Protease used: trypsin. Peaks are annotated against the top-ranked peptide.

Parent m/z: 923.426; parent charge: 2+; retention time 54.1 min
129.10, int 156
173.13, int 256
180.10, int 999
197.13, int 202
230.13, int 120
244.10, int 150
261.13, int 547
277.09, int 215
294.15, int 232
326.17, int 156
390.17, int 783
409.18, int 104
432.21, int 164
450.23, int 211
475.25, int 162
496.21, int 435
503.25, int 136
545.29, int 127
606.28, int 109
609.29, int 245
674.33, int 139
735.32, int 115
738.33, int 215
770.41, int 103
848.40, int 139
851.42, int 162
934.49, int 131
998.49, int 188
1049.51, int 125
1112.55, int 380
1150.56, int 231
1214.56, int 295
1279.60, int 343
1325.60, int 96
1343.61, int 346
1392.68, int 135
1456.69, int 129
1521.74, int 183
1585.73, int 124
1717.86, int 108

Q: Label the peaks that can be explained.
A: [(294.15, "y2 +M(+15.99)K"), (409.18, "y3 +D"), (496.21, "y4 +S"), (609.29, "y5 +I"), (738.33, "y6 +E"), (851.42, "y7 +L"), (998.49, "y8 +F"), (1214.56, "y10 +TD"), (1343.61, "y11 +E"), (1456.69, "y12 +I"), (1585.73, "y13 +E"), (261.13, "b2 +LM(+15.99)"), (390.17, "b3 +E"), (503.25, "b4 +I"), (432.21, "y4-CH4SO"), (545.29, "y5-CH4SO"), (674.33, "y6-CH4SO"), (934.49, "y8-CH4SO"), (1049.51, "y9-CH4SO"), (1150.56, "y10-CH4SO"), (1279.60, "y11-CH4SO"), (1325.60, "y11-H2O"), (1392.68, "y12-CH4SO"), (1521.74, "y13-CH4SO"), (197.13, "b2-CH4SO"), (326.17, "b3-CH4SO")]

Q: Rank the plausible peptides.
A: LM(+15.99)EIETDFLEISDM(+15.99)K [confident]